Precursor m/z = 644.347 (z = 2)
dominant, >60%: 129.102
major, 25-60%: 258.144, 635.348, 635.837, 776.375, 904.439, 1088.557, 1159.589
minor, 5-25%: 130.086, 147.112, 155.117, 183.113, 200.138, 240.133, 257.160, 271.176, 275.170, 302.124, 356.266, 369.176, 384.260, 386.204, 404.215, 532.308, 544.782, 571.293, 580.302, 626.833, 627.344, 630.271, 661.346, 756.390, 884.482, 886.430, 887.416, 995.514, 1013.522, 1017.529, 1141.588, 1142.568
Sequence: KAALQDEKEQK (very strong)
Modified residues: none | Molecular formula: C54H94N16O20 | Calculated mass: 1286.6830 Da | Intensity explained: 92% | Cleavages seen: 10 of 10 | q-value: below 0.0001 | Source protein: Cytochrome P450 4B1 (Cyp4b1, Q64462) | Taxon: Mus musculus
What each peak is:
129.10: y1-H2O+
130.09: y1-NH3+
147.11: y1+
183.11: b2-NH3+
200.14: b2+
257.16: y2-H2O+
258.14: y2-NH3+
271.18: b3+
275.17: y2+
356.27: a4+
384.26: b4+
386.20: y3-H2O+
404.22: y3+
532.31: y4+
544.78: y9++
571.29: b10++
580.30: y10++
627.34: b6+
635.35: prec-H2O++
635.84: prec-NH3++
661.35: y5+
756.39: b7+
776.38: y6+
884.48: b8+
886.43: y7-H2O+
887.42: y7-NH3+
904.44: y7+
995.51: b9-H2O+
1013.52: b9+
1017.53: y8+
1088.56: y9+
1141.59: b10+
1142.57: y10-NH3+
1159.59: y10+

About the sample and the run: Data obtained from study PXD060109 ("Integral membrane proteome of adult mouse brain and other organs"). The sample was obtained from Mus musculus. Experimental condition: genotype: wild type; material: intestine; extract: integral membrane fraction (carbonate-extracted); time: adult. The proteins were cleaved with trypsin.